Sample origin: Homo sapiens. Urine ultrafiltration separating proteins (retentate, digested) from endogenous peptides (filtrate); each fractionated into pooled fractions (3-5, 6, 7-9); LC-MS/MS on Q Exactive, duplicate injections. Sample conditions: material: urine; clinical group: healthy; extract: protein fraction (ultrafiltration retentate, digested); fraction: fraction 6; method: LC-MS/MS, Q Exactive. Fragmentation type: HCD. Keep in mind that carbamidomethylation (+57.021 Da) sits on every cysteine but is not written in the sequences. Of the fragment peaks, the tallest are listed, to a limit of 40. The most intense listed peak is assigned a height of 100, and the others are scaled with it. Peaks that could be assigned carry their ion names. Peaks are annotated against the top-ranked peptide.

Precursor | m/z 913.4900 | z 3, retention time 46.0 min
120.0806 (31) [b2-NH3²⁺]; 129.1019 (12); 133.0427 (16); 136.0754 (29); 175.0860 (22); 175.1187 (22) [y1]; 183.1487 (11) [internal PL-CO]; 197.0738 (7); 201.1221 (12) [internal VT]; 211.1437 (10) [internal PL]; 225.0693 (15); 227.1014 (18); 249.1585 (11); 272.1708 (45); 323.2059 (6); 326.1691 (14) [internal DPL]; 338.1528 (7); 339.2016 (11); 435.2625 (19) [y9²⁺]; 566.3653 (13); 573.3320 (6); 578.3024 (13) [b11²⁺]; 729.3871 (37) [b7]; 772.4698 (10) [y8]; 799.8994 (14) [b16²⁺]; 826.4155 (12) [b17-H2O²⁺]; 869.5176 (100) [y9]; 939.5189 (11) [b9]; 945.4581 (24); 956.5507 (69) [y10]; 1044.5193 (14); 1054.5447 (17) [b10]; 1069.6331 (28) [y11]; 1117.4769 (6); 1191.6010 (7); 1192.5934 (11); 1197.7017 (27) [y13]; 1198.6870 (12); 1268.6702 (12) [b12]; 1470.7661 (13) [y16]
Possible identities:
* VRVTASDPLDTLGSEGALSPGGVASLLR 0.90
Monoisotopic mass: 2737.4610 Da
Precursor mass error: -4.7 ppm
Intensity explained: 62%
Backbone bonds with an ion: 12 of 27
Precursor neutral mass: 2737.448 Da